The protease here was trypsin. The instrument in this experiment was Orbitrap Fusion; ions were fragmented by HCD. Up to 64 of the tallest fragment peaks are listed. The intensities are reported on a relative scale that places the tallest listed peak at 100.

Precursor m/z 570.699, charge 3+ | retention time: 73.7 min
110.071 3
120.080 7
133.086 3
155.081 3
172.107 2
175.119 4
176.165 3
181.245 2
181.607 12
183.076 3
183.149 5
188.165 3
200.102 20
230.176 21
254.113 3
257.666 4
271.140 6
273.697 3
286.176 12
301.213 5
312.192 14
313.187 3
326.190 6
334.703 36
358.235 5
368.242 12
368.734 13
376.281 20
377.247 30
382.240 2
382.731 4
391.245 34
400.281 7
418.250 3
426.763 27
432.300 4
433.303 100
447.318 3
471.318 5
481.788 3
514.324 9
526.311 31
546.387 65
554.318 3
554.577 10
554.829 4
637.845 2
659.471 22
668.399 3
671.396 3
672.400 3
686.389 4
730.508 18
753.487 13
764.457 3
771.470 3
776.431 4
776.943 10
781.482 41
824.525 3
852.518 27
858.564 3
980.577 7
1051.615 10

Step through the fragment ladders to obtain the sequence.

The neutral mass calculated from the precursor m/z 570.699 and charge 3+ is 1709.075 Da.

Series: y; read from: C-terminus; start: water plus a proton (19.018):
y1 376.281: +357.263 = K(+229.16)
y2 433.303: +57.022 = G
y3 546.387: +113.084 = L/I
y4 659.471: +113.084 = L/I
y5 730.508: +71.037 = A
y6 858.564: +128.056 = Q
Final y -> MH+: 851.52 = a gap that this step does not resolve

b series, read from the N-terminus, starting from a proton (1.007):
b1 301.213: +300.206 = A with the terminal +229.16
b2 400.281: +99.068 = V
b3 514.324: +114.043 = N
b5 668.399: +154.075 = possibly G + P
b6 781.482: +113.083 = L/I
b7 852.518: +71.036 = A
b8 980.577: +128.059 = Q
b9 1051.615: +71.038 = A

What the steps support is [+229.1629]-AVN(154.075 Da)LAQALLGK[+229.1629]; they leave the rest open. I and L are not distinguished.

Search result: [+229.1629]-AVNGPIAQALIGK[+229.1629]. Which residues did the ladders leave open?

154.075 = GP (calculated 154.074)
The whole peptide comes to 1709.061 Da, against 1709.075 measured.

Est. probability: 0.99
Labelled peaks: y_2 (433.30); y_3 (546.39); b_6 (781.48); b_7 (852.52); y_4 (659.47); y_1 (376.28); y_5 (730.51); a_6 (753.49); b_9 (1051.62); b_3 (514.32); b_8 (980.58); b_2 (400.28); b_1 (301.21); y_6 (858.56); b_5 (668.40); a_7 (824.53); b_4-NH3 (554.32); b_6-NH3 (764.46); int GP (155.08); y_3 2+ (273.70)